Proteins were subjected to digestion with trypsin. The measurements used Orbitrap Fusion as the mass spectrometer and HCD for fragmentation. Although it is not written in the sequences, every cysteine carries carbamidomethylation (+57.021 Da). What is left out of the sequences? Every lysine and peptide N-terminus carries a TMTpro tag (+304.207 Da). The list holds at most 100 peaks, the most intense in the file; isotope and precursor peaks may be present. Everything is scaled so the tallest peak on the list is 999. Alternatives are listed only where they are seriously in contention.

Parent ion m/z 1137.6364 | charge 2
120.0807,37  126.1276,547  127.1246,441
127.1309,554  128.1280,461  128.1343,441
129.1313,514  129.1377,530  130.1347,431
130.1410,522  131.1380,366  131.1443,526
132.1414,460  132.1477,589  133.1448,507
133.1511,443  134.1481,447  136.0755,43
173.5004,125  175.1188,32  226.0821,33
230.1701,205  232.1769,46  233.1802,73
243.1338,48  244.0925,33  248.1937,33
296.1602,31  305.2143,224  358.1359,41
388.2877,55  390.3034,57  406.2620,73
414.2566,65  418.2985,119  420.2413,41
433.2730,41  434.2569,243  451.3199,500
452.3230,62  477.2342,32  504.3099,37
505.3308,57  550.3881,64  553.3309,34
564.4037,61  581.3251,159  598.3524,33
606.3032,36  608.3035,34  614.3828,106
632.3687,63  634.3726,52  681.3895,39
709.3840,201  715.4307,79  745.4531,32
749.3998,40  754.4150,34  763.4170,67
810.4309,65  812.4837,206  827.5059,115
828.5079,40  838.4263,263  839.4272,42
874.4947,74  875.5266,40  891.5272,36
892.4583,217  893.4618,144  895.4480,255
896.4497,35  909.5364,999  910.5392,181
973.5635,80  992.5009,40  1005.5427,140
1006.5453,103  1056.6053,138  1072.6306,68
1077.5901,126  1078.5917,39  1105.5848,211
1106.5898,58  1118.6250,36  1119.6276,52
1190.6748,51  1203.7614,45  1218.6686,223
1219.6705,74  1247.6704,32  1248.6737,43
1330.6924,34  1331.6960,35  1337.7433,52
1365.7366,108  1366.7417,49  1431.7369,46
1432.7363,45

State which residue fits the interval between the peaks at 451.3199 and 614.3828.
The match is tyrosine (Y): gap 163.0629, residue mass 163.0633.

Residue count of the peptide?
It contains 14 residues.

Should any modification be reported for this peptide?
No, nothing to report.

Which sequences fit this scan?
EFQEGPLLFPPTYK (prob. 0.99)

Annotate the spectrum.
120.0807 is immonium F, 126.1276 is tag reporter, 127.1246 is tag reporter, 127.1309 is tag reporter, 128.1280 is tag reporter, 128.1343 is tag reporter, 129.1313 is tag reporter, 129.1377 is tag reporter, 130.1347 is tag reporter, 130.1410 is tag reporter, 131.1380 is tag reporter, 131.1443 is tag reporter, 132.1414 is tag reporter, 132.1477 is tag reporter, 133.1448 is tag reporter, 133.1511 is tag reporter, 134.1481 is tag reporter, 136.0755 is immonium Y, 296.1602 is int PPT, 305.2143 is whole tag, 406.2620 is a1, 434.2569 is b1, 451.3199 is y1, 452.3230 is y1 isotope, 553.3309 is a2, 581.3251 is b2, 614.3828 is y2, 681.3895 is a3, 709.3840 is b3, 715.4307 is y3, 810.4309 is a4, 812.4837 is y4, 838.4263 is b4, 839.4272 is b4 isotope, 891.5272 is y5-H2O, 895.4480 is b5, 896.4497 is b5 isotope, 909.5364 is y5, 910.5392 is y5 isotope, 992.5009 is b6, 1056.6053 is y6, 1077.5901 is a7, 1078.5917 is a7 isotope, 1105.5848 is b7, 1106.5898 is b7 isotope, 1190.6748 is a8, 1218.6686 is b8, 1219.6705 is b8 isotope, 1337.7433 is a9, 1365.7366 is b9, 1366.7417 is b9 isotope
Probably co-isolated: QAQIEVVPSASALIIK (2+), giving 504.3099 is b2, 564.4037 is y2, 632.3687 is b3, 745.4531 is b4, 874.4947 is b5, 973.5635 is b6, 1072.6306 is b7, 1203.7614 is y9